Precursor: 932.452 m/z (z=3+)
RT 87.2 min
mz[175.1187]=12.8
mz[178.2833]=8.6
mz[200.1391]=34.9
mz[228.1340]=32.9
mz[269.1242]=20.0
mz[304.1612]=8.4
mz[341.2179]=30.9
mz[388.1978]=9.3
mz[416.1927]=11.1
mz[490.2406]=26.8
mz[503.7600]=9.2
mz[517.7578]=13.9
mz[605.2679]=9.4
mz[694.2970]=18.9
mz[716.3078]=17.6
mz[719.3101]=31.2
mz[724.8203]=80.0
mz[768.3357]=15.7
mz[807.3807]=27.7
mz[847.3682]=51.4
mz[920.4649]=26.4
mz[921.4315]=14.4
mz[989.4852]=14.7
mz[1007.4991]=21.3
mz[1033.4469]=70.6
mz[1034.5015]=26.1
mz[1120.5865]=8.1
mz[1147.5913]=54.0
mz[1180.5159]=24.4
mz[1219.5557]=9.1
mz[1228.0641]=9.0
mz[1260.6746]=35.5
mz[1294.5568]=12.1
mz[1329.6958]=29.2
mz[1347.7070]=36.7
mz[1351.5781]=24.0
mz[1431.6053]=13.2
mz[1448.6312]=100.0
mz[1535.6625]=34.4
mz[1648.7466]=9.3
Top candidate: NLLPEHGC[Carbamidomethyl]LLLSPGNFWQNDWER (very high)
Molecular formula: C126H183N35O36S | Stretches of unproven order: N1-L2, P4-C8
Explained peaks:
175.1187: y1
200.1391: a2
228.1340: b2
269.1242: internal PGN
304.1612: y2
341.2179: b3
416.1927: internal PGNF
490.2406: y3
517.7578: b9^2
605.2679: y4
694.2970: internal PEHGC[Carbamidomethyl]L
716.3078: y11-NH3^2
719.3101: y5
724.8203: y11^2
768.3357: y12^2
847.3682: y6
921.4315: b8
1033.4469: y7
1034.5015: b9
1147.5913: b10
1180.5159: y8
1219.5557: y20-NH3^2
1228.0641: y20^2
1260.6746: b11
1294.5568: y9
1329.6958: b12-H2O
1347.7070: b12
1351.5781: y10
1431.6053: y11-NH3
1448.6312: y11
1535.6625: y12
1648.7466: y13

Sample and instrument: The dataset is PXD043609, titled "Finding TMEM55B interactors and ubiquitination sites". The sample was prepared from Homo sapiens. The study asks how the lysosomal protein TMEM55B coordinates cellular responses to oxidative stress. GFP-tagged TMEM55B (wild type or the PPXY-motif mutant P66A) was immunoprecipitated from U2OS cells treated with or without sodium arsenite, and the interactors and ubiquitination sites of TMEM55B were identified by mass spectrometry. Sample conditions: strain: U2OS; material: cells; genotype: overexpression of TMEM55B-GFP; extract: GFP immunoprecipitation, gel bands. The protease used was trypsin. The measurements used Orbitrap Fusion Lumos as the mass spectrometer and HCD for fragmentation.